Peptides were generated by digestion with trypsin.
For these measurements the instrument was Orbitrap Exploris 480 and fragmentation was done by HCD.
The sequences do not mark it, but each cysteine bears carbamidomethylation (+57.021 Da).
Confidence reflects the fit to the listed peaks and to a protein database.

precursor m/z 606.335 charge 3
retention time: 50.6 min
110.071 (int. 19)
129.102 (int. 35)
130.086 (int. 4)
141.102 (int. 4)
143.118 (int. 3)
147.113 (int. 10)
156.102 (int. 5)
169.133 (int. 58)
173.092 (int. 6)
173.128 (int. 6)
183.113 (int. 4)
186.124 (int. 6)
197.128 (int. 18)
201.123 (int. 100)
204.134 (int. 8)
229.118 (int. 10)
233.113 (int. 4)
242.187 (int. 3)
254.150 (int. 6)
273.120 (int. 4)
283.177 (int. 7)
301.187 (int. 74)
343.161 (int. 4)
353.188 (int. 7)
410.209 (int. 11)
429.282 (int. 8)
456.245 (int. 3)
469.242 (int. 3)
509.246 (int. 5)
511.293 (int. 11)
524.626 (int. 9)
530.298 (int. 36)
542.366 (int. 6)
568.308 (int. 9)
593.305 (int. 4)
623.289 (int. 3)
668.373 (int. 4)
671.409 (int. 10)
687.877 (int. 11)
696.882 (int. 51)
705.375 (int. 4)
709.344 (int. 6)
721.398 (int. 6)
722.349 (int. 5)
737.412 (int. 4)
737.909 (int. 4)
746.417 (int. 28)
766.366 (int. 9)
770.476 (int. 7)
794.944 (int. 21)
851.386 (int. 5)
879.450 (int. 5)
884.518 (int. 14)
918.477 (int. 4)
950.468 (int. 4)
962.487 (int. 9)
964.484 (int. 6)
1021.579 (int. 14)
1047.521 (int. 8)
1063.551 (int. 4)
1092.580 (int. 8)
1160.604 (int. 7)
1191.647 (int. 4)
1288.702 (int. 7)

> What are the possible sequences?
DIPVGTNVHNVELKPGK
Reliability: firm

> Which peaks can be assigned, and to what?
H immonium = 110.07, y1-H2O = 129.10, y1-NH3 = 130.09, y1 = 147.11, int(PV-CO) = 169.13, y2-H2O = 186.12, int(PV) = 197.13, a2 = 201.12, y2 = 204.13, b2 = 229.12, int(LK) = 242.19, int(PVG) = 254.15, int(GTN) = 273.12, y3-H2O = 283.18, y3 = 301.19, int(NVE) = 343.16, y4 = 429.28, int(NVEL) = 456.25, int(PVGTN) = 469.24, y9^2 = 511.29, y15^3 = 530.30, y5 = 542.37, int(PVGTNV) = 568.31, y12^2 = 668.37, y6 = 671.41, y13-H2O^2 = 687.88, y13^2 = 696.88, y14-H2O^2 = 737.41, y14-NH3^2 = 737.91, y14^2 = 746.42, y7 = 770.48, y15^2 = 794.94, y8 = 884.52, y9 = 1021.58, b10 = 1047.52